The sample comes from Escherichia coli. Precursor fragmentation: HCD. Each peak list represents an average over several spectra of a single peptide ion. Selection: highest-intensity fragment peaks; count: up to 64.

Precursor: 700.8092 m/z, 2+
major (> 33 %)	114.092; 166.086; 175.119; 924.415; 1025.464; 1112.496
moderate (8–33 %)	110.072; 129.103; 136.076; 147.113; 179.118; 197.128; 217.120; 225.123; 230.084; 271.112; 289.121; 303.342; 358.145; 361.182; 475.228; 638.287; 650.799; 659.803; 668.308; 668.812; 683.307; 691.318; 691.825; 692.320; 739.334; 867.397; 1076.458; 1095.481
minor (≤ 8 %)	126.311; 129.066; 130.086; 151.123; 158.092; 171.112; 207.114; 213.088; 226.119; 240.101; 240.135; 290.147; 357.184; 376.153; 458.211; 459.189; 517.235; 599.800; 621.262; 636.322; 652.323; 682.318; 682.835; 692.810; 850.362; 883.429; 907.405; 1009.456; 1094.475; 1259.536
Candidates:
#1 [+42.0106]-VM[+15.9949]STGQTYNADR: 99%
Molecular formula: C56H89N17O23S
Calculated mass: 1399.6038 Da
Explained intensity: 58%
Backbone bonds with an ion: 11 of 11
Protein's organism: Escherichia coli
Stretches of unproven order: none
Identified fragments:
175.119 → y1
290.147 → y2
361.182 → y3
475.228 → y4
638.287 → y5
739.334 → y6
867.397 → y7
924.415 → y8
1025.464 → y9
1112.496 → y10
1259.536 → y11
289.121 → b2
376.153 → b3
158.092 → y1-NH3
621.262 → y5-NH3
850.362 → y7-NH3
1095.481 → y10-NH3
225.123 → b2-CH4SO
271.112 → b2-H2O
358.145 → b3-H2O
459.189 → b4-H2O
114.092 → a1
668.812 → prec-CH4SO²⁺
136.076 → immonium Y